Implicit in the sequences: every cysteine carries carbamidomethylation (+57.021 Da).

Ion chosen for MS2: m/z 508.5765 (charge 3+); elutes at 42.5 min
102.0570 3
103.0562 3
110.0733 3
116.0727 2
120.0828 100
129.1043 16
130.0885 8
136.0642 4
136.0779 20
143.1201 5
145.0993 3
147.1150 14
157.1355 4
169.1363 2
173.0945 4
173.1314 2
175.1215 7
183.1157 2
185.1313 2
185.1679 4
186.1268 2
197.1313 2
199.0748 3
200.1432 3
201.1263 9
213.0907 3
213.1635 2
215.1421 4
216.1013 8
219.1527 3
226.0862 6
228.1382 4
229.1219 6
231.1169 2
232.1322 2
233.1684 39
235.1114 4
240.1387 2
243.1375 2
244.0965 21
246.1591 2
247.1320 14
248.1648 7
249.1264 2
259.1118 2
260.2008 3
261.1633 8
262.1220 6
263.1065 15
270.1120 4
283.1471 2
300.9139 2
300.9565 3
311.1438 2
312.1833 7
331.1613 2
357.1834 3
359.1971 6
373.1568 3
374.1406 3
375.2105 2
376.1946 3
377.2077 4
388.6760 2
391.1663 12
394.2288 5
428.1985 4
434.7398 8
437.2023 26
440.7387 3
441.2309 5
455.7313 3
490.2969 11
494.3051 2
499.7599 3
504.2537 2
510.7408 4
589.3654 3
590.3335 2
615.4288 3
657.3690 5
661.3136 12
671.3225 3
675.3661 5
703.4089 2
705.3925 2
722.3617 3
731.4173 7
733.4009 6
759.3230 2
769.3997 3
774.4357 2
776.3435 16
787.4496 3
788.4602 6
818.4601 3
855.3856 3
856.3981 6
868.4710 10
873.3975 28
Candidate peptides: {"FINEFPN[+0.9840]GYEHR": 0.99}
Calculated mass: 1522.6841 Da
Cleavages seen: 9 of 11
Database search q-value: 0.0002
Protein: ABC transporter ATP-binding protein (exp, A0A1D2LNV4)
Residues: 468-479
Measured neutral mass: 1522.708 Da
Fragment annotation: immonium F (120.0828), a2 (233.1684), y7 (873.3975), y7²⁺ (437.2023), NE internal (244.0965), immonium Y (136.0779), y6 (776.3435), NEF internal (391.1663), y5 (661.3136), NE-CO internal (216.1013), b2 (261.1633), y1 (175.1215), y2 (312.1833), NE-H2O internal (226.0862), y3 (441.2309), y8²⁺ (510.7408), PN[+0.9840]G internal (270.1120), y7-H2O²⁺ (428.1985), IN internal (228.1382), immonium H (110.0733), immonium E (102.0570), NEF-H2O internal (373.1568), PN[+0.9840] internal (213.0907), IN-CO internal (200.1432), INE internal (357.1834), y7-H2O (855.3856), b4 (504.2537), b3 (375.2105), y5²⁺ (331.1613), y6-NH3 (759.3230), y6²⁺ (388.6760)

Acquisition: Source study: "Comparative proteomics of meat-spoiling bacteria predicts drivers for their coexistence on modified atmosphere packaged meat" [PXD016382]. Conditions of this sample: material: bacterial cells; medium: meat simulation medium; time: exponential growth phase. Cleavage enzyme: trypsin. Fragmentation was carried out by HCD, with Q Exactive HF-X as the instrument.